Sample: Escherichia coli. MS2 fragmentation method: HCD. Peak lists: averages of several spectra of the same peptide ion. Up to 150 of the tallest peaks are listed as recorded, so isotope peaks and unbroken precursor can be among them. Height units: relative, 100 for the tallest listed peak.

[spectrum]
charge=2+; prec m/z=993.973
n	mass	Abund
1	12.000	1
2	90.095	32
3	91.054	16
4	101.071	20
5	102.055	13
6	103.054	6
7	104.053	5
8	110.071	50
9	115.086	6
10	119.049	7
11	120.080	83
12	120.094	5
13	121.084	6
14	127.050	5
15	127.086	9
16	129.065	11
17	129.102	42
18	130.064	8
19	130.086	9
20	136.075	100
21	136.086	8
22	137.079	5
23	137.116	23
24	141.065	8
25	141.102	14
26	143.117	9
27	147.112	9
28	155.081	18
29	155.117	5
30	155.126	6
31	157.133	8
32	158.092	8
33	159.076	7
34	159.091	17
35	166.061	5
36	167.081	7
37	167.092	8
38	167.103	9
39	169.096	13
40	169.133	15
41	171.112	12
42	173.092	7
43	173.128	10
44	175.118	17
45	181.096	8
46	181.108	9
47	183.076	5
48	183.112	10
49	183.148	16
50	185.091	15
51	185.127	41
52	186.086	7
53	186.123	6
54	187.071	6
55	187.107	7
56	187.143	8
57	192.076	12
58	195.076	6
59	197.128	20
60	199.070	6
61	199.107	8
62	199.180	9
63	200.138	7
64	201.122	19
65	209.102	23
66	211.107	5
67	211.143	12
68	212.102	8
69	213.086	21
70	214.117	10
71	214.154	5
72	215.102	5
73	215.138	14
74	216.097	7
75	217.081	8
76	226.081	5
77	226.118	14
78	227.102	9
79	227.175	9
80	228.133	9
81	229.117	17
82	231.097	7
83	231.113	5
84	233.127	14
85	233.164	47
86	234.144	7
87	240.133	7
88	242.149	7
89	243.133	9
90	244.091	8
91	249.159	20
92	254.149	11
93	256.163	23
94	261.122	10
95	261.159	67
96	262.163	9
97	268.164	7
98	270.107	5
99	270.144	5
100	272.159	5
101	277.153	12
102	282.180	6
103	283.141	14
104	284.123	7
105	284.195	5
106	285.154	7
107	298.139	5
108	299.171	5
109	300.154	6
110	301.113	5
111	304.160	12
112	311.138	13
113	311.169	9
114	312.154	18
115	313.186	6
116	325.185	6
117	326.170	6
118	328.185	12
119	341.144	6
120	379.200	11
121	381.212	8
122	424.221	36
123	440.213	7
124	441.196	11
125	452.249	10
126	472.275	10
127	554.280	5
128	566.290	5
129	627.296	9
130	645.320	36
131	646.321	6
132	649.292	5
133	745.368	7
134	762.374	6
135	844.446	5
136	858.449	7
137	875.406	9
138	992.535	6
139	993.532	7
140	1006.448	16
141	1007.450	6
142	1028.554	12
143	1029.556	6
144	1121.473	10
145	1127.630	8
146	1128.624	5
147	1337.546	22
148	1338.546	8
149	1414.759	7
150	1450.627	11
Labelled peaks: y1 +R[+10.0083] (185.13), y2 +A (256.16), y5 +PYE (645.32), y7 +TE (875.41), y8 +M (1006.45), y9 +D (1121.47), y11 +SE (1337.55), y12 +I (1450.63), b2 +LF (261.16), b3 +Y (424.22), a2 (233.16), imm E (102.06), imm M (104.05), imm F (120.08), imm Y (136.08), imm F 13C (121.08), imm Y 13C (137.08), b2 13C (262.16), y5 13C (646.32), y8 13C (1007.45), y11 13C (1338.55)
Top candidate: LFYLISEDMTEPYEAR[+10.0083]
Assignment confidence: 99%
Mods: a heavy SILAC label on R16 | Elemental formula: C84[13C]6H133N15[15N]4O29S | Protein match: Toxin-antitoxin biofilm protein TabA (tabA, P0AF96) | Species: Escherichia coli | Order not shown by the fragments: L1-F2, S6-E7, T10-E11, P12-E14